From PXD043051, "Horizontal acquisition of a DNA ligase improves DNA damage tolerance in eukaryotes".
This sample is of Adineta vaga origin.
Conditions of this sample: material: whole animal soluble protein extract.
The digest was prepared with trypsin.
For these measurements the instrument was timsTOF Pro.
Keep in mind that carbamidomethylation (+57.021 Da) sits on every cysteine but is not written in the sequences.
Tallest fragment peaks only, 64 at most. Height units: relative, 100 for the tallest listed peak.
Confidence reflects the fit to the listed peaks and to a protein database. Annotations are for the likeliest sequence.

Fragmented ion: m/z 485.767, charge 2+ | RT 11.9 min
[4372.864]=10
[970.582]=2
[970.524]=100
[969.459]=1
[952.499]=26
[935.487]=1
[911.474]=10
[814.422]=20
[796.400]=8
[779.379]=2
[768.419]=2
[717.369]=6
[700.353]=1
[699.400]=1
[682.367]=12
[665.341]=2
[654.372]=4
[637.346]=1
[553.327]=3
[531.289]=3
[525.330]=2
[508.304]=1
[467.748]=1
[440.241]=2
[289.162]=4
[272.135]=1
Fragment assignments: 289.162 y2; 531.289 y4; 717.369 y5; 814.422 y6; 440.241 b3; 553.327 b4; 682.367 b5; 272.135 y2-NH3; 665.341 b5-NH3; 779.379 b6-NH3; 525.330 a4; 654.372 a5; 970.524 p
ID: RPWLENR
Confidence: 99%
Formula: C43H67N15O11 | Monoisotopic mass: 969.5144 Da | Share of listed intensity explained: 71% | Bond coverage: 5 of 6 | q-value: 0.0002